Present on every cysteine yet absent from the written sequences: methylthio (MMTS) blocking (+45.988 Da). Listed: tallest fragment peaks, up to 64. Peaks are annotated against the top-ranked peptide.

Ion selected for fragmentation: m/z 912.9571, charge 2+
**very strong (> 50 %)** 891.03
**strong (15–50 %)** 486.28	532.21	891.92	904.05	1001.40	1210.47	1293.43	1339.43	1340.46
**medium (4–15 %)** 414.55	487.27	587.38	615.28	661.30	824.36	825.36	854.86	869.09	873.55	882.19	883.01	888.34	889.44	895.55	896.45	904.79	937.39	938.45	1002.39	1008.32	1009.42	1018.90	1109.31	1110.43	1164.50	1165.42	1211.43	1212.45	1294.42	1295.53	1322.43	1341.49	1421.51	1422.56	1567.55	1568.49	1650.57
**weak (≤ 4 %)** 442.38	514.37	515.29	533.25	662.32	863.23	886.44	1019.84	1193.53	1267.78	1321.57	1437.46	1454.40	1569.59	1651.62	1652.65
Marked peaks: 486.28 = b4, 487.27 = b4 isotope, 532.21 = y4, 533.25 = y4 isotope, 587.38 = a5, 615.28 = b5, 661.30 = y5, 662.32 = y5 isotope, 824.36 = y6, 825.36 = y6 isotope, 888.34 = b8, 889.44 = b8 isotope, 904.05 = precursor-H2O++, 904.79 = precursor-NH3++, 937.39 = y7, 938.45 = y7 isotope, 1001.40 = b9, 1002.39 = b9 isotope, 1008.32 = y8, 1009.42 = y8 isotope, 1109.31 = y9, 1110.43 = y9 isotope, 1164.50 = b10, 1165.42 = b10 isotope, 1193.53 = y10-NH3, 1210.47 = y10, 1211.43 = y10 isotope, 1293.43 = b11, 1294.42 = b11 isotope, 1321.57 = y11-H2O, 1322.43 = y11-NH3, 1339.43 = y11, 1340.46 = y11 isotope, 1421.51 = b12, 1422.56 = b12 isotope, 1437.46 = y12-NH3, 1567.55 = y13, 1568.49 = y13 isotope, 1650.57 = b14, 1651.62 = b14 isotope
Peptide call: TRLDETTALYEQTQR (99%)
Molecular formula: C76H125N23O29
Backbone bonds with an ion: 11 of 14
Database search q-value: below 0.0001
From protein: Uncharacterized protein (BEMITA_LOCUS10626, A0A9P0AJV3)
Species: Bemisia tabaci

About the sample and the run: The biological source of the sample is Bemisia tabaci. The sample: material: whole adult insects; medium: cotton seedlings. Proteins were cut into peptides with trypsin. Analysis was carried out on LTQ Orbitrap Velos. The fragment scans are low resolution (about ±0.5 m/z).